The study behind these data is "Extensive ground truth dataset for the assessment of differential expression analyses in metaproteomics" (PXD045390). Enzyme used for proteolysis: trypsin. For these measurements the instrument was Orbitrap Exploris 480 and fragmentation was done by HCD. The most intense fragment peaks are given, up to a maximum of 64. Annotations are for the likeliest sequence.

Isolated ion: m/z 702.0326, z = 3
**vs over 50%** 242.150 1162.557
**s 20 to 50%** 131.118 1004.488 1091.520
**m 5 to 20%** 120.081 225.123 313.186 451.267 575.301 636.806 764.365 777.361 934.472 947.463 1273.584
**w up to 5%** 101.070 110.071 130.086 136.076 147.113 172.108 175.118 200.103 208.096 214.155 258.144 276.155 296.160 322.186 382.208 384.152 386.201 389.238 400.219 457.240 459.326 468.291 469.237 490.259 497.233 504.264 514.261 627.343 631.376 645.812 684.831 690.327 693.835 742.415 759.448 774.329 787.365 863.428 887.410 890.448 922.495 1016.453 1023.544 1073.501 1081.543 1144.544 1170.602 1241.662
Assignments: 147.113 y1 +K, 459.326 y4 +ALK, 631.376 y6 +GD, 922.495 y8 +YQ, 1023.544 y9 +T, 1170.602 y10 +F, 1241.662 y11 +A, 322.186 b3 +AIH, 764.365 b8, 863.428 b9 +V, 934.472 b10 +A, 1081.543 b11 +F, 130.086 y1-NH3, 742.415 y7-NH3, 101.070 Q immonium, 110.071 H immonium, 120.081 F immonium, 136.076 Y immonium
What it could be: {"AIHAQGGEVAFTYQGDALKK": "fairly high"}
Molecular formula: C94H146N26O29
Monoisotopic mass: 2103.0749 Da
Precursor mass error: +0.5 ppm
Share of listed intensity explained: 12%
Bonds covered: 9 of 19
Observed mass: 2103.076 Da
Residues whose order the peaks leave open: A1-H3, A4-E8, Y13-Q14, G15-D16, A17-K19
Looks chimeric with: IQASGGLSDADIEK (2+, m/z 702.36): 242.150 b2, 276.155 y2, 313.186 b3, 389.238 y3, 400.219 b4, 457.240 b5, 504.264 y4, 514.261 b6, 575.301 y5, 627.343 b7, 690.327 y6, 777.361 y7, 890.448 y8, 947.463 y9, 1004.488 y10, 1091.520 y11, 1162.557 y12